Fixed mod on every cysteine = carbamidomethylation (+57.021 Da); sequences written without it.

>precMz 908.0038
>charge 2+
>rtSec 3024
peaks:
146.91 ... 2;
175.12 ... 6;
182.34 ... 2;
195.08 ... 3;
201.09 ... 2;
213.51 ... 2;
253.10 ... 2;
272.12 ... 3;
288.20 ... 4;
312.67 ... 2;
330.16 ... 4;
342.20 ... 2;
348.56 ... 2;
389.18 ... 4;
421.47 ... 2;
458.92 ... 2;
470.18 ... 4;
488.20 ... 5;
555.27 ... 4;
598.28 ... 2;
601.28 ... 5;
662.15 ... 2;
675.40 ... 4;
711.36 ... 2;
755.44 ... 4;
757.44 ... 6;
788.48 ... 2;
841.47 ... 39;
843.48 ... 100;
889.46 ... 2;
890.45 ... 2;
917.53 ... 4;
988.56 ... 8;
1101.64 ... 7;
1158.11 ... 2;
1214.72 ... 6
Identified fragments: 675.40 [y6], 788.48 [y7], 917.53 [y8], 988.56 [y9], 1101.64 [y10], 1214.72 [y11], 272.12 [b3], 488.20 [b5], 601.28 [b6], 470.18 [b5-18]
ID: AAETDIIIAELTSNLIK (prob. 99%)
PTMs: none
Chemical formula: C80H139N19O28
Theoretical neutral mass: 1814.0037 Da
Protein match: Anti-sigma regulatory factor, serine/threonine protein kinase (Fjoh_3134, A5FF68)
Protein's organism: Flavobacterium johnsoniae

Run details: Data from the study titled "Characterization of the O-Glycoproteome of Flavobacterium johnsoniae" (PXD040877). This one is from Flavobacterium johnsoniae UW101. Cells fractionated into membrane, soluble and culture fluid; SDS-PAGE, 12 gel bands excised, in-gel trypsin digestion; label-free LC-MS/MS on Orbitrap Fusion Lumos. Conditions of this sample: strain: UW101; material: soluble fraction; extract: SDS-PAGE gel bands, trypsin digest. Protein digestion was performed with trypsin. Acquisition instrument: Orbitrap Fusion Lumos.